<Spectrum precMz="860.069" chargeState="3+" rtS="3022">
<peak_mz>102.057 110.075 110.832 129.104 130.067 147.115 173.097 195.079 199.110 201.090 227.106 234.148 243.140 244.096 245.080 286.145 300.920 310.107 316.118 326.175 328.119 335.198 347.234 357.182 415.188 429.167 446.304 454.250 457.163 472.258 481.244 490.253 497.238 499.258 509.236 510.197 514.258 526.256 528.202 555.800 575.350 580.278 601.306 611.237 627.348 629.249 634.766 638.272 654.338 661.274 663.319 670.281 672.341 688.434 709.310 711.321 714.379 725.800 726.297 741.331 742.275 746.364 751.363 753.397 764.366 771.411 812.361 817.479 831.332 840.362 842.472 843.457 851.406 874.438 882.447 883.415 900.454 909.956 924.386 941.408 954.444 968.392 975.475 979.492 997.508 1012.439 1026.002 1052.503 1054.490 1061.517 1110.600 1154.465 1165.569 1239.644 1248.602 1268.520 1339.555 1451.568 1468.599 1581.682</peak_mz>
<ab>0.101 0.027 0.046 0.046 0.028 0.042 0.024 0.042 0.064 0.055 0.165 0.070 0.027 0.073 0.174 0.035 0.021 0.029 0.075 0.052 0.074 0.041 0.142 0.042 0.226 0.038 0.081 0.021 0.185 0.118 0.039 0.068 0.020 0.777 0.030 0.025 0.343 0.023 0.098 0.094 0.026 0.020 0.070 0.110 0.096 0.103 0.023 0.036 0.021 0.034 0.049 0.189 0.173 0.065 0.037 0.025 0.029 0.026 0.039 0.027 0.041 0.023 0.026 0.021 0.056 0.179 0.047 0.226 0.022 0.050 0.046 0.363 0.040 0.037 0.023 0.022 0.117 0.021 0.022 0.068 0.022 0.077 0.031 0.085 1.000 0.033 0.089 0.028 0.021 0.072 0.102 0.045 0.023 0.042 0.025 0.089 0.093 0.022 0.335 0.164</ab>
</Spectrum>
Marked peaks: y1 = 147.115, y2 = 234.148, y3 = 335.198, y4 = 472.258, y5 = 601.306, y6 = 672.341, y7 = 771.411, y8 = 900.454, y9 = 997.508, y9++ = 499.258, y10 = 1110.600, y10++ = 555.800, y11 = 1239.644, y15++ = 874.438, y16++ = 909.956, y17++ = 975.475, y18++ = 1026.002, y19++ = 1061.517, b3 = 328.119, b4 = 457.163, b5 = 528.202, b6 = 629.249, b8 = 831.332, b9 = 968.392, b10 = 1154.465, b11 = 1268.520, b11++ = 634.766, b12 = 1339.555, b12++ = 670.281, b13 = 1468.599, b14 = 1581.682, y1-H2O = 129.104, y4-H2O = 454.250, y7-H2O = 753.397, y8-H2O = 882.447, y9-H2O = 979.492, y9-H2O++ = 490.253, b2-H2O = 195.079, b3-H2O = 310.107, b6-H2O = 611.237, b7-H2O = 742.275, b12-H2O++ = 661.274, b13-NH3 = 1451.568, b13-H2O++ = 725.800, b13-NH3++ = 726.297, a4 = 429.167, internal PE-CO = 199.110, internal EA = 201.090, internal PE = 227.106, internal EL = 243.140, internal DE = 245.080, internal DEA = 316.118, internal PEV = 326.175, internal AHWN = 509.236, internal PEVAE = 526.256, internal PEVAEH = 663.319, imm(E) = 102.057, imm(H) = 110.075
Ranking:
#1 (pyro)-QTDEATMAHWNAELPEVAEHTSK - 0.99
Elemental formula: C110H164N30O40S | Calculated mass: 2577.1442 Da | Explained intensity: 69% | Bond coverage: 20 of 22 | Source protein: Ribonuclease R (rnr, A0A1D2JW07) | Residues: 583-605 | Protein's organism: Brochothrix thermosphacta | Precursor neutral mass: 2577.185 Da

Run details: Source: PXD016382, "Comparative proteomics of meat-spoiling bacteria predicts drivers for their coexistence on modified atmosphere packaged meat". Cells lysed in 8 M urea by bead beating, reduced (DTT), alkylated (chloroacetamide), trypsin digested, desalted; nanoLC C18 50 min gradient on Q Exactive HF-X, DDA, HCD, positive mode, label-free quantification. Conditions of this sample: material: bacterial cells; medium: meat simulation medium; time: exponential growth phase. Peptides were produced with trypsin as the protease. Fragment spectra were generated by HCD and measured on Q Exactive HF-X.